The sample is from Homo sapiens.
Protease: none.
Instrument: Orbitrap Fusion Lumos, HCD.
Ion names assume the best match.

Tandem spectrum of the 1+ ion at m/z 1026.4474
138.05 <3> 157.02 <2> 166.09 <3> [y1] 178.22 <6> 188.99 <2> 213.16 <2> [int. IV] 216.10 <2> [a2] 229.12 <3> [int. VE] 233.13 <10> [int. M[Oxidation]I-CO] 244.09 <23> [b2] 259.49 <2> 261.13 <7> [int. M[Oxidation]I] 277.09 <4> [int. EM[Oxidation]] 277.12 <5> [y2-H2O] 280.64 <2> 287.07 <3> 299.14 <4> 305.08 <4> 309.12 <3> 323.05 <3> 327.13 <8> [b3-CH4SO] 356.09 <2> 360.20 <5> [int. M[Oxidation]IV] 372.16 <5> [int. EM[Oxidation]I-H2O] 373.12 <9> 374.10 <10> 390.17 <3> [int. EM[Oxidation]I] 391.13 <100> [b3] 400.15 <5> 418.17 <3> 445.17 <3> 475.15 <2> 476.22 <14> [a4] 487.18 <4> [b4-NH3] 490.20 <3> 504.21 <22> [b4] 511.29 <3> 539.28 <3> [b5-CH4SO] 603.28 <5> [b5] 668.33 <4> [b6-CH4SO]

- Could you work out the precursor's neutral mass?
  Evaluating 1 × (m/z − 1.00728) gives 1025.440 Da.

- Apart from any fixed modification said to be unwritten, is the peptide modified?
  Yes. Modification list: oxidation on M3.

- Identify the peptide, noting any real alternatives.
  NEM[Oxidation]IVEEF
How sure: 0.99

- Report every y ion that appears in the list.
  y1.

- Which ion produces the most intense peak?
  m/z 391.13 is due to b3, that is, the first 3 residues (NEM), charge 1+.

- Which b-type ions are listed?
  b2, b3, b4 and b5.